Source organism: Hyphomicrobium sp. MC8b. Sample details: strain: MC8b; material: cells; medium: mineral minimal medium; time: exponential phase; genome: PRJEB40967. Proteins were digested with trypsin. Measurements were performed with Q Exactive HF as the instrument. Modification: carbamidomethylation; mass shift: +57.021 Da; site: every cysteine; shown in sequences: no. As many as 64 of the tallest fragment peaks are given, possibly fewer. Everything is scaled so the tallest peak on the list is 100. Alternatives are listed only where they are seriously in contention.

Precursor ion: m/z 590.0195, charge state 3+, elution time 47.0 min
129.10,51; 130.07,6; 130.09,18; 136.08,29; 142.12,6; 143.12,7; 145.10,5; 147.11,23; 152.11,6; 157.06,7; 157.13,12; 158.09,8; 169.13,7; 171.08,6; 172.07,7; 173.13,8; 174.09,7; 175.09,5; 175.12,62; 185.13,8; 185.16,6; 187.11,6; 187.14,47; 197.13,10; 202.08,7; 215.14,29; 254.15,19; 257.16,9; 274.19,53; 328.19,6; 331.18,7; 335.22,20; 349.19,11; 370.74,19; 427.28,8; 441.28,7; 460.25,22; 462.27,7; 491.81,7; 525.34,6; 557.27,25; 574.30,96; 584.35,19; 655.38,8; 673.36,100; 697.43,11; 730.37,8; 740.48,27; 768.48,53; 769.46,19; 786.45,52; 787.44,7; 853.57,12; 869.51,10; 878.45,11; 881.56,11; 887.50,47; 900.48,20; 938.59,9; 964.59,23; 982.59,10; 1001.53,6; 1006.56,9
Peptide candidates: {"LKRGELALTLVNGEVR": 0.98}
Mods: none | Monoisotopic mass: 1767.0367 Da | Precursor mass error: +0.0 ppm | Intensity explained: 63% | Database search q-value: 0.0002 | Order not shown by the fragments: L1-E5, G13-E14
Fragment annotation: [(157.13, "int LA-CO"), (158.09, "y1-NH3"), (172.07, "int NG"), (175.12, "y1"), (185.13, "int LA"), (187.14, "int LT-CO"), (197.13, "int LT-H2O"), (215.14, "int LT"), (257.16, "y2-NH3"), (274.19, "y2"), (441.28, "b8++"), (460.25, "y4"), (491.81, "b9++"), (557.27, "y5-NH3"), (574.30, "y5"), (584.35, "b5"), (673.36, "y6"), (697.43, "b6"), (740.48, "a7"), (768.48, "b7"), (786.45, "y7"), (881.56, "b8"), (887.50, "y8"), (964.59, "b9-H2O")]